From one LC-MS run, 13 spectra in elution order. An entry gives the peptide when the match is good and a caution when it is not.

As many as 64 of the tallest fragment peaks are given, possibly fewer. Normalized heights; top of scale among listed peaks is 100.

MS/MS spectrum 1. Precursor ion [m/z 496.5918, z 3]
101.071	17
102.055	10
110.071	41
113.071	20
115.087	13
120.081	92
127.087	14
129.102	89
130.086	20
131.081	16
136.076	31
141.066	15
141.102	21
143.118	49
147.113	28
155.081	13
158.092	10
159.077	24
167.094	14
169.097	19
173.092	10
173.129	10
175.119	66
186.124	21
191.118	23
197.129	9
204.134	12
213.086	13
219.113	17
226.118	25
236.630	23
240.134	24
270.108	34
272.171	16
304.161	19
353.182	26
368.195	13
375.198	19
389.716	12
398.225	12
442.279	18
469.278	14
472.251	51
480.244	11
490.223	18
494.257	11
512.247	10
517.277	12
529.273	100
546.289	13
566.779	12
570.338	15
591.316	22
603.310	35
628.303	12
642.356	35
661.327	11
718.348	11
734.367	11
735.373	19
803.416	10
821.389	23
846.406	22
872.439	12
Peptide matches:
- FAAKGE(cam)GQLGPAER, 50%
- FAAK(cam)GEGQLGPAER, 20%
- (cam)-FAAKGEGQLGPAER, 5%
What each peak is (top candidate):
mz,ion
101.071,imm. Q
102.055,imm. E
120.081,imm. F
158.092,y1-NH3+
175.119,y1+
191.118,a2+
219.113,b2+
226.118,internal-GPA
236.630,y4++
304.161,y2+
375.198,y3+
472.251,y4+
480.244,b9++
512.247,y5-NH3+
529.273,y5+
642.356,y6+
661.327,b6+
718.348,b7+
846.406,b8+

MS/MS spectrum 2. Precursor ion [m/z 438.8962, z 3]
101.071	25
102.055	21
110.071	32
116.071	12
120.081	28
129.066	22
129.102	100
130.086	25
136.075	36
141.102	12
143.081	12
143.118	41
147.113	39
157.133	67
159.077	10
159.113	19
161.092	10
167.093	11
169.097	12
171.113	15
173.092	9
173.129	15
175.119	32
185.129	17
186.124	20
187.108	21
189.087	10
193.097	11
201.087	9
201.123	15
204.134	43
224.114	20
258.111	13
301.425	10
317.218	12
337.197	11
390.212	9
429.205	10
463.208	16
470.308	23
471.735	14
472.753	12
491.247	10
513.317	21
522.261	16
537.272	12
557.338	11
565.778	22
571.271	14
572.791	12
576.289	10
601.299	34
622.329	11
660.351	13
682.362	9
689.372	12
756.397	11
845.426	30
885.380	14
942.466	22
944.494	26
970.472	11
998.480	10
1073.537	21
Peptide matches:
- ALSTGEK(cam)GFGYK, 55%
- ALSTGE(cam)KGFGYK, 15%
What each peak is (top candidate):
mz,ion
102.055,imm. E
120.081,imm. F
129.102,y1-H2O+
130.086,y1-NH3+
136.075,imm. Y
147.113,y1+
157.133,a2+
185.129,b2+
390.212,internal-K(cam)GF
471.735,y8++
522.261,y9++
565.778,y10++
622.329,y11++
756.397,y6+
942.466,y8+

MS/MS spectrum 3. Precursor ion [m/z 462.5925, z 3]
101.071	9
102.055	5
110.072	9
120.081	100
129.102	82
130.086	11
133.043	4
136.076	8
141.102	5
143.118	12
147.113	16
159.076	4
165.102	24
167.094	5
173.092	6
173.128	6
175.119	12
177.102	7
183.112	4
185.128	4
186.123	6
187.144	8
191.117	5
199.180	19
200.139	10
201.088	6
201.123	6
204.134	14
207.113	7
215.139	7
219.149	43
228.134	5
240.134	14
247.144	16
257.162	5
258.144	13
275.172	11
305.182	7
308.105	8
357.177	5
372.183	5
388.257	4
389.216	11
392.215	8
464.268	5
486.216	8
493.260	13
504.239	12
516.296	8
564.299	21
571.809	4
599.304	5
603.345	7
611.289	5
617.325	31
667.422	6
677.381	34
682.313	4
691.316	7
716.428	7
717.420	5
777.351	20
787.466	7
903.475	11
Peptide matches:
- (cam)-VAEELALEQAKK, 70%
What each peak is:
mz,ion
101.071,imm. Q
102.055,imm. E
129.102,a1+
130.086,y1-NH3+
147.113,y1+
200.139,a2+
228.134,b2+
357.177,b3+
486.216,b4+
599.304,b5+
603.345,y5+
716.428,y6+
787.466,y7+

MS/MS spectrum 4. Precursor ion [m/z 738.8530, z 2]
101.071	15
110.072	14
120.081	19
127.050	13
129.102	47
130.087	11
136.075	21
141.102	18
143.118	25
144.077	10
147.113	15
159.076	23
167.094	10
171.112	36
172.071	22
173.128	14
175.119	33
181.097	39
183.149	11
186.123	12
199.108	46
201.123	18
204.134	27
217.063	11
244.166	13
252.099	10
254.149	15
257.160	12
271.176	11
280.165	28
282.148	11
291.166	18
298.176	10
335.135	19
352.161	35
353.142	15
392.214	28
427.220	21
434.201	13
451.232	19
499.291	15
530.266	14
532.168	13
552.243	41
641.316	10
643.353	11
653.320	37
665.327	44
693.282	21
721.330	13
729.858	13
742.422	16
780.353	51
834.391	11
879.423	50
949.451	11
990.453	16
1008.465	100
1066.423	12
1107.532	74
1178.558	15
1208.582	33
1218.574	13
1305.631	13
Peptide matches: no peptide assigned

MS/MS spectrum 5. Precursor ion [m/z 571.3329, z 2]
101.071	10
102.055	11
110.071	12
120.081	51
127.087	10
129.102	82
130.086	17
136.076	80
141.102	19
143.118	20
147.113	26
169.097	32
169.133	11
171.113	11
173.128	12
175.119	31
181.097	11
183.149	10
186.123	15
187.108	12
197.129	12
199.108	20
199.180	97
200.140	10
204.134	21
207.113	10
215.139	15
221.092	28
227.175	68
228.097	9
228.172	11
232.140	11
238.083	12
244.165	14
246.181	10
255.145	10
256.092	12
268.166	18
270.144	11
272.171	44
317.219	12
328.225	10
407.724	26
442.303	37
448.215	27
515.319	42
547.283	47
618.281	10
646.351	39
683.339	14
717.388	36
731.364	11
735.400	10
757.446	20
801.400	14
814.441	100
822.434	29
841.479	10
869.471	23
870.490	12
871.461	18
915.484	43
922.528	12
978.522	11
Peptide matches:
- LITPAVVSE(cam)R, 70%
What each peak is:
mz,ion
175.119,y1+
199.180,a2+
227.175,b2+
268.166,internal-PAV
270.144,internal-TPA
328.225,b3+
407.724,y7++
448.215,y3+
547.283,y4+
646.351,y5+
717.388,y6+
814.441,y7+
915.484,y8+

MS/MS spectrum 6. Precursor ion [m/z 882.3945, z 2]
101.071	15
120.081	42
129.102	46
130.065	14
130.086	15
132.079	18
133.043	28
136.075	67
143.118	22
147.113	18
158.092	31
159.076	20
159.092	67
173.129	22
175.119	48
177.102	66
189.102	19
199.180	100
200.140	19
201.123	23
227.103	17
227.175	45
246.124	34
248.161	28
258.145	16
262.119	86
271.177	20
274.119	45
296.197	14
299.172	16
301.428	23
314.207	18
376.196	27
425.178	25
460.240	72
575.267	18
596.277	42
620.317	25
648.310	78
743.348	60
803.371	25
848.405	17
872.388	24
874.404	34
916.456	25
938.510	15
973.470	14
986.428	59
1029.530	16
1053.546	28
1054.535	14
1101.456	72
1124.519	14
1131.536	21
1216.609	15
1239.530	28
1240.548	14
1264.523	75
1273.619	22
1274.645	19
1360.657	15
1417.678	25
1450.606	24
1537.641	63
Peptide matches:
- LISWYDNEFGYS(fo)NK, 85%
Elemental formula: C82H110N18O26
Theoretical neutral mass: 1762.7839 Da
Protein: Glyceraldehyde-3-phosphate dehydrogenase (A0A9L0TB68)
Order taken from the database: G10-N13
What each peak is:
mz,ion
120.081,imm. F
129.102,y1-H2O+
130.086,y1-NH3+
136.075,imm. Y
147.113,y1+
159.092,imm. W
199.180,a2+
227.175,b2+
246.124,internal-SW-CO
274.119,internal-SW
296.197,b3-H2O+
314.207,b3+
596.277,y5+
743.348,y6+
872.388,y7+
874.404,b7-H2O+
986.428,y8+
1101.456,y9+
1264.523,y10+
1450.606,y11+
1537.641,y12+

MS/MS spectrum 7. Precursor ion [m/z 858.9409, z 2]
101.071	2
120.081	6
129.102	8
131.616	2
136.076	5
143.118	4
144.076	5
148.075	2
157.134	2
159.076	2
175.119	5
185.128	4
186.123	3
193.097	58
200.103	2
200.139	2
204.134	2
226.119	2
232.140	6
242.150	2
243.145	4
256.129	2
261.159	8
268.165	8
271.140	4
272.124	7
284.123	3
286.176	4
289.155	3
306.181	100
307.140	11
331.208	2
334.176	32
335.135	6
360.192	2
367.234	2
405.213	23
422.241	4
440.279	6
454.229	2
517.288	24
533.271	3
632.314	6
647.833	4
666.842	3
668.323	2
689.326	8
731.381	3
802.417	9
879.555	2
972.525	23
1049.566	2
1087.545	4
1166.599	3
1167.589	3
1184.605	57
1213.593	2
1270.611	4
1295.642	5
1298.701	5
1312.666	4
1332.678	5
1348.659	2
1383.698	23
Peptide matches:
- (cam)-YIAQPDGLAVDWVGR, 70%
What each peak is:
mz,ion
101.071,imm. Q
136.076,imm. Y
157.134,internal-IA-CO
175.119,y1+
185.128,internal-IA
193.097,a1+
200.103,internal-AQ
226.119,internal-QP
232.140,y2+
242.150,internal-GLA
306.181,a2+
331.208,y3+
334.176,b2+
405.213,b3+
454.229,internal-PDGLA
517.288,y4+
533.271,b4+
632.314,y5+
647.833,y12-H2O++
731.381,y6+
802.417,y7+
972.525,y9+
1087.545,y10+
1166.599,y11-H2O+
1184.605,y11+
1295.642,y12-NH3+
1312.666,y12+
1383.698,y13+

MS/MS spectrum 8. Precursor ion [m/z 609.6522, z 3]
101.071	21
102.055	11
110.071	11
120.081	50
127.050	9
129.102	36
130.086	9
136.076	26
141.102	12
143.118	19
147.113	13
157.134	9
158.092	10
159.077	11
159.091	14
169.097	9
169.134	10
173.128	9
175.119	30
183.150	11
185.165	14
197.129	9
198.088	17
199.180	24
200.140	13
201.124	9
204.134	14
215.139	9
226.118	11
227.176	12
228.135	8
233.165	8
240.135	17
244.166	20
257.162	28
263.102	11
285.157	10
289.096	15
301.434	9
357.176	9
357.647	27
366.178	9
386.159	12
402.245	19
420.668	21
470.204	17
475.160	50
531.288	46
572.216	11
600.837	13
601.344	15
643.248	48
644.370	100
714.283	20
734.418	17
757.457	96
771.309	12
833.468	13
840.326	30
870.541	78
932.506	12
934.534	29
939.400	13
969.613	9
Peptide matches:
- (cam)-AC(cam)ADPAAGSVILLENLR, 85%
Elemental formula: C77H131N23O26S
Theoretical neutral mass: 1825.9356 Da
Order taken from the database: A1-C2, N15-L16
What each peak is:
mz,ion
101.071,a1+
102.055,imm. E
141.102,internal-PA-CO
158.092,y1-NH3+
169.097,internal-PA
175.119,y1+
199.180,internal-IL-CO
200.140,internal-NL-CO
227.176,internal-IL
228.135,internal-NL
240.135,internal-PAA
289.096,b2+
357.176,internal-LEN
402.245,y3+
475.160,b4+
531.288,y4+
572.216,b5+
643.248,b6+
644.370,y5+
714.283,b7+
734.418,y14++
757.457,y6+
771.309,b8+
840.326,b9-H2O+
870.541,y7+
939.400,b10-H2O+
969.613,y8+

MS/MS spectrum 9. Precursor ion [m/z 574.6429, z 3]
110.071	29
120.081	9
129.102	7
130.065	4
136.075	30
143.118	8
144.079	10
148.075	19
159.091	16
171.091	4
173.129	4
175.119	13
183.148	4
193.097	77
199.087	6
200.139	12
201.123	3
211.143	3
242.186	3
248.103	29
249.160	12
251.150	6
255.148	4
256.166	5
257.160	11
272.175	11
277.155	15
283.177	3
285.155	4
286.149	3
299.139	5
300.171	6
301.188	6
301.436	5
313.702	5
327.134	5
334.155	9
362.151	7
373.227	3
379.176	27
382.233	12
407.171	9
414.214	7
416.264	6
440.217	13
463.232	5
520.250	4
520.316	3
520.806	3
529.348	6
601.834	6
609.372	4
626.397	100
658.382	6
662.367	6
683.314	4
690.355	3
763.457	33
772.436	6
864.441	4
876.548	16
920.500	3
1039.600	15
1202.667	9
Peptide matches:
- (cam)-YWLYYLHPILQR, 70%
What each peak is:
mz,ion
110.071,imm. H
136.075,imm. Y
159.091,imm. W
175.119,y1+
183.148,internal-PI-CO
193.097,a1+
211.143,internal-PI
249.160,internal-LY-CO
251.150,internal-LH
272.175,internal-WL-CO
277.155,internal-LY
286.149,y2-NH3+
299.139,internal-YY-CO
300.171,internal-WL
313.702,y5++
327.134,internal-YY
379.176,a2+
382.233,y6++
407.171,b2+
414.214,internal-YLH
416.264,y3+
440.217,internal-LYY
463.232,internal-WLY
520.250,b3+
520.316,y8++
529.348,y4+
601.834,y9++
609.372,y5-NH3+
626.397,y5+
658.382,y10++
683.314,b4+
763.457,y6+
876.548,y7+
1039.600,y8+
1202.667,y9+

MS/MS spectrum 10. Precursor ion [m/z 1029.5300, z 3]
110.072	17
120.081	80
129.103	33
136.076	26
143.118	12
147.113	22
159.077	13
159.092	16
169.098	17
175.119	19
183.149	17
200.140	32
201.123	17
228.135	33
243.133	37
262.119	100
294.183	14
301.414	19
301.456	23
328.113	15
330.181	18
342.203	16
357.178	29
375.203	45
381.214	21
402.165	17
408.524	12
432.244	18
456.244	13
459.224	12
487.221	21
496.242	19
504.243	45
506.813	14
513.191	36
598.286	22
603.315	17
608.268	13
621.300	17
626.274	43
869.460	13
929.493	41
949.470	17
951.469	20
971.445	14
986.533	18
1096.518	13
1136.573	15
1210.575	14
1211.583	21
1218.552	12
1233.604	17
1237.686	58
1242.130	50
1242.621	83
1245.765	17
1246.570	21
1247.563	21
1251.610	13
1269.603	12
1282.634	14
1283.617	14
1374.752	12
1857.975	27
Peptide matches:
- FNLEVPDDGQLPSLEGHPTAVFLIDSFK selected as M+1, 85%
Elemental formula: C142H213N33O44
Theoretical neutral mass: 3084.5444 Da
Protein: Steroid 17-alpha-hydroxylase/17,20 lyase (CYP17A1, Q95328)
Order taken from the database: F1-N2, P6-L11, P12-G16, P18-I24
What each peak is:
mz,ion
110.072,imm. H
120.081,imm. F
129.103,y1-H2O+
147.113,y1+
200.140,internal-NL-CO
201.123,internal-SL
228.135,internal-NL
243.133,internal-LE
262.119,b2+
294.183,y2+
328.113,internal-PDD
342.203,internal-LEV
357.178,internal-NLE
375.203,b3+
381.214,y3+
456.244,internal-NLEV
487.221,b4-NH3+
496.242,y4+
504.243,b4+
513.191,internal-PDDGQ
603.315,b5+
621.300,internal-PSLEGH
929.493,y17++
1210.575,b11-H2O+
1211.583,b11-H2O+ 13C
1237.686,y11+
1242.130,y23++
1242.621,y23++ 13C
1374.752,y12+
1857.975,y17+

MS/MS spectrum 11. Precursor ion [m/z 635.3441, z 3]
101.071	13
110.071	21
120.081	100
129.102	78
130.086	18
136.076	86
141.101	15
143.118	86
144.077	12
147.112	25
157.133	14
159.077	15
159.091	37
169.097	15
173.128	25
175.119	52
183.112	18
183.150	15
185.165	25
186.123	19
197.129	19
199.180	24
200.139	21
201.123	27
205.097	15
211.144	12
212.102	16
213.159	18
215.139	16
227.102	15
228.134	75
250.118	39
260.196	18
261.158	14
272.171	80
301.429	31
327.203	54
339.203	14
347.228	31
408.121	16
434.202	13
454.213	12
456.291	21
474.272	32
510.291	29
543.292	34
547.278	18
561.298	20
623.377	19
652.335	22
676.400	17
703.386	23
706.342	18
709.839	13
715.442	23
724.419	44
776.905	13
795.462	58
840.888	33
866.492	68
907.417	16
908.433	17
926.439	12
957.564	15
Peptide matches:
- (cam)-IGVFSYGSGLAATLYSLK, 75%
What each peak is:
mz,ion
120.081,imm. F
129.102,y1-H2O+
130.086,y1-NH3+
136.076,imm. Y
143.118,a1+
147.112,y1+
173.128,internal-SL-CO
183.112,internal-SL-H2O
197.129,internal-TL-H2O
200.139,a2+
201.123,internal-SL
215.139,internal-TL
228.134,b2+
260.196,y2+
327.203,b3+
347.228,y3+
474.272,b4+
510.291,y4+
543.292,b5-H2O+
561.298,b5+
623.377,y5+
706.342,b6-H2O+
724.419,y6+
795.462,y7+
866.492,y8+
907.417,b9-H2O+

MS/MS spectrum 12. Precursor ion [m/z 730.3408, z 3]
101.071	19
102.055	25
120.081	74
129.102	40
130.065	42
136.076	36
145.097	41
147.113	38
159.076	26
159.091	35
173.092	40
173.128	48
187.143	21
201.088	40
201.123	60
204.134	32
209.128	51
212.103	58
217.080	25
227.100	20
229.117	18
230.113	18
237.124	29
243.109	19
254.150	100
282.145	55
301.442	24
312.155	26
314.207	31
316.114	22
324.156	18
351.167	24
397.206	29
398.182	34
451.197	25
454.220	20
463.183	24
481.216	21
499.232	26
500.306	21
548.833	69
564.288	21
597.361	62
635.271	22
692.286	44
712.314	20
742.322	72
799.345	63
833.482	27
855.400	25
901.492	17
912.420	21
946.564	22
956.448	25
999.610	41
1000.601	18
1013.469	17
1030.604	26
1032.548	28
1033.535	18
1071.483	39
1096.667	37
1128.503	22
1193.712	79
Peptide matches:
- (cam)-TAFDEAIAELDTLSEESYK, 35%
What each peak is:
mz,ion
102.055,imm. E
120.081,imm. F
129.102,y1-H2O+
136.076,imm. Y
147.113,y1+
159.076,b1+
212.103,b2-H2O+
230.113,b2+
316.114,internal-DEA
397.206,y3+
463.183,internal-AFDE
692.286,b6+
742.322,y6+
855.400,y7+
956.448,y8+
1071.483,y9+

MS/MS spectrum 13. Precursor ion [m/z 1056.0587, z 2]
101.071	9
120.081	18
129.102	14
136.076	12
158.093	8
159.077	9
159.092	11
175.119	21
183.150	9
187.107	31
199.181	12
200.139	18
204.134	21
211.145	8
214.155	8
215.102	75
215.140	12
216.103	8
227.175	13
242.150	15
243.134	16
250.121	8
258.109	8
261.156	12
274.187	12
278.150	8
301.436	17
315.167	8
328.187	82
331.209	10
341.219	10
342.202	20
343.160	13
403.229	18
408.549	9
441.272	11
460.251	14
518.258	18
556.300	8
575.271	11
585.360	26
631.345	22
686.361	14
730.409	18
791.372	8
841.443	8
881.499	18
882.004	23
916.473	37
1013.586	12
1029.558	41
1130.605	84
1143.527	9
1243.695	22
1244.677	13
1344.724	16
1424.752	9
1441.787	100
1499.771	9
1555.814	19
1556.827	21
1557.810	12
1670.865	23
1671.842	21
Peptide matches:
- DVILDNPTLTLE(cam)VLDEVR, 75%
What each peak is:
mz,ion
158.093,y1-NH3+
175.119,y1+
187.107,a2+
199.181,internal-IL-CO
215.102,b2+
215.140,internal-TL
227.175,internal-IL
274.187,y2+
328.187,b3+
342.202,internal-ILD
343.160,internal-LDN
403.229,y3+
441.272,b4+
518.258,y4+
556.300,b5+
631.345,y5+
730.409,y6+
916.473,y7+
1029.558,y8+
1130.605,y9+
1243.695,y10+
1344.724,y11+
1424.752,y12-NH3+
1441.787,y12+
1670.865,y14+

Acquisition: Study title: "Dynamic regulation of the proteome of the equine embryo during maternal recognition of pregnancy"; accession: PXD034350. The sample was obtained from Equus caballus. Embryo samples concentrated on 10K Amicon filters, short SDS-PAGE, in-gel reduction, alkylation, LysC and trypsin digestion; nano-LC on a 50 cm C18 EasySpray column coupled to a Q Exactive HF-X, data-dependent acquisition, MaxQuant analysis. Conditions of this sample: material: embryo (conceptus). The sample was digested using trypsin. Fragment ions were generated by HCD.